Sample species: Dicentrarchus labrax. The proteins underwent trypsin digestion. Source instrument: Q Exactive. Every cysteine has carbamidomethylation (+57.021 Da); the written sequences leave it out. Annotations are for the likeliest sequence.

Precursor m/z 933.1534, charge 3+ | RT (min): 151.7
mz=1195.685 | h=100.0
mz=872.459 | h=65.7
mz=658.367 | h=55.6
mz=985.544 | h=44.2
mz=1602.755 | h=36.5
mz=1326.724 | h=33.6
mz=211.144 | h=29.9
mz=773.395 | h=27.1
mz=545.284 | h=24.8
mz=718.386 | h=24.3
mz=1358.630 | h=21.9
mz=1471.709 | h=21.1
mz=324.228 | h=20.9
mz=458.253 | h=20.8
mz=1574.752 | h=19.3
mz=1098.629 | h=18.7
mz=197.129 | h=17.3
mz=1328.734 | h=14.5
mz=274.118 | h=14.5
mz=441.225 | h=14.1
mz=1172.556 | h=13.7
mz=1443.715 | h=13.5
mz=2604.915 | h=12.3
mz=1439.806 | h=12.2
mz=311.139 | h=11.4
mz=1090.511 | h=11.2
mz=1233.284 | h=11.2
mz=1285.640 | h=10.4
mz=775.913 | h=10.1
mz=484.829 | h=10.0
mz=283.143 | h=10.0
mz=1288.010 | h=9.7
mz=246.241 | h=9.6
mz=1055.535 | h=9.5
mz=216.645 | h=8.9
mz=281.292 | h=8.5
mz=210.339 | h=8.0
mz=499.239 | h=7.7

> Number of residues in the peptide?
The peptide is 23 residues long.

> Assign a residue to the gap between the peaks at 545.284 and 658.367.
Between the peaks lies a gap of 113.083, matching leucine or isoleucine (L/I), for which the residue mass is 113.084.

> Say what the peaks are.
211.14 [PL internal], 274.12 [WS internal], 324.23 [PLL internal], 441.23 [y3-17], 458.25 [y3], 545.28 [y4], 658.37 [y5], 773.40 [y6], 872.46 [y7], 985.54 [y8], 1098.63 [y9], 1172.56 [b10], 1195.69 [y10], 1326.72 [y11], 1358.63 [b11], 1439.81 [y12], 1443.72 [a12], 1471.71 [b12], 1574.75 [a13], 1602.76 [b13]

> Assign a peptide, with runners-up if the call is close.
ADWSPFRPNTWLMPLLVDLSPWR (confidence 0.90)

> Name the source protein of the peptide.
Vitamin K-dependent gamma-carboxylase (ggcx, A0A8C4GZB5), residues 507 to 529.

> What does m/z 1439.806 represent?
m/z 1439.806 is y12: the last 12 residues (LMPLLVDLSPWR), charge 1+.

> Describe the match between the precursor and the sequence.
Error +6.2 ppm vs. calculated m/z 933.1476.

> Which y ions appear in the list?
y3, y4, y5, y6, y7, y8, y9, y10, y11 and y12.